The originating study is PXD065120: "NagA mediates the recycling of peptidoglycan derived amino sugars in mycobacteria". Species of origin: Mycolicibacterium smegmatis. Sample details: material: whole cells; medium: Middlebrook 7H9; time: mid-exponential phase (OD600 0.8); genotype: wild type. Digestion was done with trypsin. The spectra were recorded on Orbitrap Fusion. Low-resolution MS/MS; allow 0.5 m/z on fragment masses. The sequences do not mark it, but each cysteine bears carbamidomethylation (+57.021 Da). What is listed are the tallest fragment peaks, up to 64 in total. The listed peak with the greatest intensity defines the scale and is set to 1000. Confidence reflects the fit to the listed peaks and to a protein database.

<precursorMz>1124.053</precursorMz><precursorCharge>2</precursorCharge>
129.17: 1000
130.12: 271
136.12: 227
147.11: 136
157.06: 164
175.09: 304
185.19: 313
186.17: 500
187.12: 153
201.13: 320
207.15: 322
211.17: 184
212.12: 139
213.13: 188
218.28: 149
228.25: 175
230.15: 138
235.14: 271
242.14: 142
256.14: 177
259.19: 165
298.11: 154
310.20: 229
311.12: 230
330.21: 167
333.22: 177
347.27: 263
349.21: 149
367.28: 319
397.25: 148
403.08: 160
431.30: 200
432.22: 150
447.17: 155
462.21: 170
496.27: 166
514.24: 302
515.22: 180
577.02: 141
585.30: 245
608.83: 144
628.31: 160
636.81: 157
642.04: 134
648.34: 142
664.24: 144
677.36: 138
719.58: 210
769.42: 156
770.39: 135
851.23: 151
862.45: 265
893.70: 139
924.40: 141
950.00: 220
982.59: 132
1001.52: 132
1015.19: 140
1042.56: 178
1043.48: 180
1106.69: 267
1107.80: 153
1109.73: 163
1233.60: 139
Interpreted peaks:
ion	m/z
y2	310.20
y3	367.28
y4	514.24
y5	585.30
y7	769.42
y9	982.59
y12	1233.60
y14²⁺	719.58
y17²⁺	893.70
y20²⁺	1042.56
b2	235.14
b4	462.21
y3-H2O	349.21
y4-H2O	496.27
b3-H2O	330.21
a2	207.15
a10	1043.48
Sequence: YAINNSFGFGGHNVALAFGKY
Confidence: very high
Molecular formula: C106H147N27O28; Explained intensity: 27%; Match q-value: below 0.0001; Source protein: 3-oxoacyl-[acyl-carrier-protein] synthase 2 (MSMEG_4328, A0R0B5); Location: 397-417; Taxon: Mycolicibacterium smegmatis